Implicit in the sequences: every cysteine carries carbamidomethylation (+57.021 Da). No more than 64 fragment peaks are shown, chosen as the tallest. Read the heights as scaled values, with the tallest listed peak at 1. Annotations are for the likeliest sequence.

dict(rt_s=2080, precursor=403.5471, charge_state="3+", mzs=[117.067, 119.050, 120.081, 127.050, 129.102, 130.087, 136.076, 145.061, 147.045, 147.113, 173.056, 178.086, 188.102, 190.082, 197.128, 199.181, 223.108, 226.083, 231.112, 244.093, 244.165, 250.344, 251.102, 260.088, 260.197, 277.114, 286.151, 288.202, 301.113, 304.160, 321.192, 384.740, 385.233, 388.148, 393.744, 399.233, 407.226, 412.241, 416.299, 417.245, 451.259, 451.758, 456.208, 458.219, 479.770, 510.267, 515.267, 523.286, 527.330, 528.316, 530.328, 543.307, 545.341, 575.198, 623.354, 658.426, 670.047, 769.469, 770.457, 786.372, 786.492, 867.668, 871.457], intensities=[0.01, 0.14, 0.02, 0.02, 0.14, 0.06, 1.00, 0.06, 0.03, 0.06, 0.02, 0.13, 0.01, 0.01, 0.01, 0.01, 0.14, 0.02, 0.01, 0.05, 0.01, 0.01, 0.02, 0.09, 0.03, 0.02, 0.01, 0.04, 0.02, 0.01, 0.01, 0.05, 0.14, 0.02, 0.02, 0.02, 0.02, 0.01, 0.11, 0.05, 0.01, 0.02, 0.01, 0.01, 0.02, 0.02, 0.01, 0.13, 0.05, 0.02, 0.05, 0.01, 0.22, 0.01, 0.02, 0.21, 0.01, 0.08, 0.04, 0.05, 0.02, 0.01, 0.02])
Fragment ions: y2 +KL (260.197), y3 +R (416.299), y4 +E (545.341), y5 +L (658.426), y6 +Q (786.492), y6²⁺ (393.744), y7²⁺ +D (451.259), y8²⁺ +G (479.770), y9²⁺ +S (523.286), b2 +YS (251.102), y4-H2O (527.330), y4-NH3 (528.316), y6-H2O²⁺ (384.740), y6-NH3²⁺ (385.233), a2 (223.108), int SG-CO (117.067), int SG-H2O (127.050), int SG (145.061), int GD (173.056), int DQ (244.093), int SGD (260.088), int ER (286.151), int GDQ (301.113), int SGDQ (388.148), int LER (399.233), imm Y (136.076)
Top hit: YSGDQLERKL - very high
Formula: C52H85N15O18
Calculated mass: 1207.6197 Da
Share of listed intensity explained: 67%
Bonds covered: 8 of 9
Source protein: Apoptosis facilitator Bcl-2-like protein 14 (BCL2L14, Q9BZR8)
Protein positions: 218-227
Precursor neutral mass: 1207.619 Da
Order not shown by the fragments: K9-L10

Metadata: The analysed material came from Homo sapiens. The technique used to fragment the peptides was HCD.